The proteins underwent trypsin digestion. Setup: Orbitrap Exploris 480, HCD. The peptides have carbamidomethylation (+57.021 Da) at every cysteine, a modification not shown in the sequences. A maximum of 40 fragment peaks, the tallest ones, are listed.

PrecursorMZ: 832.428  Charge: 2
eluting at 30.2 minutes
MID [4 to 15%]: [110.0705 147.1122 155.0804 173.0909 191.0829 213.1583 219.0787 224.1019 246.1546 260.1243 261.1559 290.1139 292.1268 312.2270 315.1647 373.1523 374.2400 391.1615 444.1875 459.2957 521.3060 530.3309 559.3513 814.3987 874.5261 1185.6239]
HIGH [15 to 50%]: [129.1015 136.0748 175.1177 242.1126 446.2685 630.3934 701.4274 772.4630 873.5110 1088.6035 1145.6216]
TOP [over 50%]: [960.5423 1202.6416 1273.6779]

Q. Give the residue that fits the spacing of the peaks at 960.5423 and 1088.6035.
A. Difference 128.0612, in line with glutamine (Q) (residue mass 128.0586).

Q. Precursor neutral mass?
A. Using (m/z − 1.00728) × 2, the mass is 1662.841 Da.

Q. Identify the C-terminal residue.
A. R = arginine.

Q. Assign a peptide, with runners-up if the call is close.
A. ATSMAGGQSTAAALSLAR
Chance of being right: 0.99

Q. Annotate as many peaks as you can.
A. 155.08 is b2-18, 173.09 is b2, 175.12 is y1, 191.08 is internal SM-28, 219.08 is internal SM, 242.11 is b3-18, 246.15 is y2, 260.12 is b3, 290.11 is internal SMA, 315.16 is internal TAAA, 373.15 is b4-18, 391.16 is b4, 444.19 is b5-18, 446.27 is y4, 559.35 is y5, 630.39 is y6, 701.43 is y7, 772.46 is y8, 873.51 is y9, 960.54 is y10, 1088.60 is y11, 1145.62 is y12, 1185.62 is y13-17, 1202.64 is y13, 1273.68 is y14

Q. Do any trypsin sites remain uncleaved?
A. No.